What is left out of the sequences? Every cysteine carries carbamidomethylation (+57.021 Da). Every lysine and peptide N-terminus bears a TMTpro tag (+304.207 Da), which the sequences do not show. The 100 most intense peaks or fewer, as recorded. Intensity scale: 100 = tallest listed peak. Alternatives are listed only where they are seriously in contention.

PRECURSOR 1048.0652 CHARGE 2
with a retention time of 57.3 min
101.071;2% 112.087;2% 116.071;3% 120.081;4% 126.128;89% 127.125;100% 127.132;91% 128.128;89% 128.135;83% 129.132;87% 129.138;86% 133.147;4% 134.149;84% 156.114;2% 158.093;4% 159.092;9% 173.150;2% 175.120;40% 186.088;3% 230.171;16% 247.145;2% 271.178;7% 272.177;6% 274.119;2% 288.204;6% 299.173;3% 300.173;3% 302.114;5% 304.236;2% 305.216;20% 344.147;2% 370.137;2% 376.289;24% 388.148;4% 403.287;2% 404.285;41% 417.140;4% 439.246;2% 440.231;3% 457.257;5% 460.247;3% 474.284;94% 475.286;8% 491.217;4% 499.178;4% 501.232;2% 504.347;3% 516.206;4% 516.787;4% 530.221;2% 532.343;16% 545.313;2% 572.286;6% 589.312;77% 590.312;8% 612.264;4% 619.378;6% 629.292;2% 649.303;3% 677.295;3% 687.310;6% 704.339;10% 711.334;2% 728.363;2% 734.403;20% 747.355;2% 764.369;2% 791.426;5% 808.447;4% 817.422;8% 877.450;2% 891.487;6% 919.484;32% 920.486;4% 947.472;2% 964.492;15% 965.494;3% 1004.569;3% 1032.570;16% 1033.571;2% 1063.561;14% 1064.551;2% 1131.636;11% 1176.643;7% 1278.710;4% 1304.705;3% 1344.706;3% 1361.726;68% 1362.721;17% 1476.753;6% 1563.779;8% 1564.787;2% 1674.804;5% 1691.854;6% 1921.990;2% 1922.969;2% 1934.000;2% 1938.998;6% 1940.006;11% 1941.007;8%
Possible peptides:
1) VQSDGQIVFIDDWIR	very high
Mods: only the fixed ones
Error: +4.2 ppm
Bonds covered: 14 of 14
Protein match: ATP-dependent RNA helicase A (Dhx9, O70133)
Observed mass: 2094.116 Da
Order taken from the database: none
Annotation: reporter ion 127.125; y3 474.284; reporter ion 127.132; reporter ion 126.128; reporter ion 128.128; reporter ion 129.132; reporter ion 129.138; reporter ion 134.149; reporter ion 128.135; y4 589.312; y11 1361.726; b1 404.285; y1 175.120; b6 919.484; a1 376.289; tag ion 305.216; b4 734.403; y11 iso1 1362.721; b2 532.343; b7 1032.570; y7 964.492; y8 1063.561; b8 1131.636; y5 704.339; imm. W 159.092; y13 1563.779; y6 817.422; y3 iso1 475.286; y4 iso1 590.312; y9 1176.643; y2-NH3 271.178; y14 1691.854; y2 288.204; int. WI-CO 272.177; y5-NH3 687.310; y4-NH3 572.286; y12 1476.753; b3 619.378; a6 891.487; int. DW 302.114; y3-NH3 457.257; b5 791.426; y14-NH3 1674.804; y1-NH3 158.093; reporter ion 133.147; b9 1278.710; imm. F 120.081; int. FIDD 491.217; b6 iso1 920.486; int. DDW 417.140; int. QSDG 388.148; int. GQ 186.088; a7 1004.569; y10 1304.705; a2 504.347; int. GQI 299.173; y11-NH3 1344.706; y7 iso1 965.494; int. WI 300.173; y13 iso1 1564.787; b7 iso1 1033.571; imm. Q 101.071; y7-NH3 947.472; imm. R-NH3 112.087; int. IDD 344.147; int. VF 247.145; int. DW-CO 274.119

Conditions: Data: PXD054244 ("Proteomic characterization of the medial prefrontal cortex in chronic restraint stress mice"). The sample was sourced from Mus musculus. Experimental condition: material: medial prefrontal cortex. The sample was digested using trypsin. Recorded on Orbitrap Fusion Lumos.